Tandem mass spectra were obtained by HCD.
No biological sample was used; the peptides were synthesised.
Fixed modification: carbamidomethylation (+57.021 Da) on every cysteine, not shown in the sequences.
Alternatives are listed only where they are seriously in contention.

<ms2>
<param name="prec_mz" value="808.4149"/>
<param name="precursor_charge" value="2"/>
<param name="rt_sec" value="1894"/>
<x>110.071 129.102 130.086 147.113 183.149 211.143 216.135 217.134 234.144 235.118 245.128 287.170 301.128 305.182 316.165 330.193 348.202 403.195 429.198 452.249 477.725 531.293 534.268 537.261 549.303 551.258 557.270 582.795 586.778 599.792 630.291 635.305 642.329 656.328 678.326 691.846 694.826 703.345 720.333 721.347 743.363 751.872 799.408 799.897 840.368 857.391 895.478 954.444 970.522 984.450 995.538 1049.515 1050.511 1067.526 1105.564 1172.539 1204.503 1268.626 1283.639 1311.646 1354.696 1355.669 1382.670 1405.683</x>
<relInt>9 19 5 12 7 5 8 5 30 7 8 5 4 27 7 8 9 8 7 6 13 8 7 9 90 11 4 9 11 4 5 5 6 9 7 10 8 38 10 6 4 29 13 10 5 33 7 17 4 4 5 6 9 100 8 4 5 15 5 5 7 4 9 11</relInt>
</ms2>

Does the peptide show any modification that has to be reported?
No, none to report.

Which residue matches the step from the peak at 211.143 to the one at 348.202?
Here the gap is 137.059, a match for histidine (H) with its residue mass of 137.059.

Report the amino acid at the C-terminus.
That is lysine (K).

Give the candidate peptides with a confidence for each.
LPHYLRDGDPFASK
Estimated probability: 99%

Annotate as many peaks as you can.
H immonium	110.071
y1-H2O	129.102
y1-NH3	130.086
y1	147.113
a2	183.149
b2	211.143
y2-H2O	216.135
PF-CO internal	217.134
y2	234.144
PH internal	235.118
PF internal	245.128
y3-H2O	287.170
HY internal	301.128
y3	305.182
PFA internal	316.165
b3-H2O	330.193
b3	348.202
PFAS internal	403.195
y4	452.249
y5-H2O	531.293
b9(2+)	534.268
y5	549.303
b10(2+)	582.795
b11(2+)	656.328
b12(2+)	691.846
y12(2+)	703.345
y7	721.347
y13-NH3(2+)	743.363
y13(2+)	751.872
precursor-H2O(2+)	799.408
precursor-NH3(2+)	799.897
b7	895.478
b9-H2O	1049.515
b9	1067.526
y10	1105.564
y11	1268.626
b11	1311.646
y12	1405.683

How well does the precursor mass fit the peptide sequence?
The calculated m/z is 808.4150, so the error is -0.1 ppm.